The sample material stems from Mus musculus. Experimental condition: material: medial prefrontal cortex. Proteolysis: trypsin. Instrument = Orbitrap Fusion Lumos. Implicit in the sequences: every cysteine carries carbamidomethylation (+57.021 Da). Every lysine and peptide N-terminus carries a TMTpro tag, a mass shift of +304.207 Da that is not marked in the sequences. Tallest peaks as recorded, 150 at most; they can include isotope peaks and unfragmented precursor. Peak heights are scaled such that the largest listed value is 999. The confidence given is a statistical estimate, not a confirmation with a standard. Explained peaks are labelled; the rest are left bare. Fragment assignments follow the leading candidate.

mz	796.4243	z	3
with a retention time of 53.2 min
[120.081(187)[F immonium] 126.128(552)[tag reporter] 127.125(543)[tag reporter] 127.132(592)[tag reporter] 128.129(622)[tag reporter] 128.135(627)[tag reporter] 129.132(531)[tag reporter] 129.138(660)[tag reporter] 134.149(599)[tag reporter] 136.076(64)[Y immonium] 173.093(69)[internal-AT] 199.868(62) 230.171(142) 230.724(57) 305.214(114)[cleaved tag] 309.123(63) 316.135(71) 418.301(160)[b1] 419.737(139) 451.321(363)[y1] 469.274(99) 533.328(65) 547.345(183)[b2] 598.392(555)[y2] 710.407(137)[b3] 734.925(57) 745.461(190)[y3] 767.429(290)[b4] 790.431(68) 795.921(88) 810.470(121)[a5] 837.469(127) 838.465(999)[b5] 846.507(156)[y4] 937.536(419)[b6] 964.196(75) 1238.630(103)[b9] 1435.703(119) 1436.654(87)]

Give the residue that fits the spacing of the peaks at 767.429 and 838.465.
The spacing comes out at 71.036. That corresponds to alanine (A), residue mass 71.037.

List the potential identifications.
IEYGAVEDGATMTFFK, 0.99

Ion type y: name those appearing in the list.
y1, y2, y3 and y4.

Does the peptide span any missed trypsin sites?
Missed cleavages: none.

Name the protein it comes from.
Glutamate receptor ionotropic, kainate 2 (Grik2, P39087), residues 680 to 695.

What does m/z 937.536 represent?
That peak, m/z 937.536, is b6: the first 6 residues (IEYGAV), charge 1+.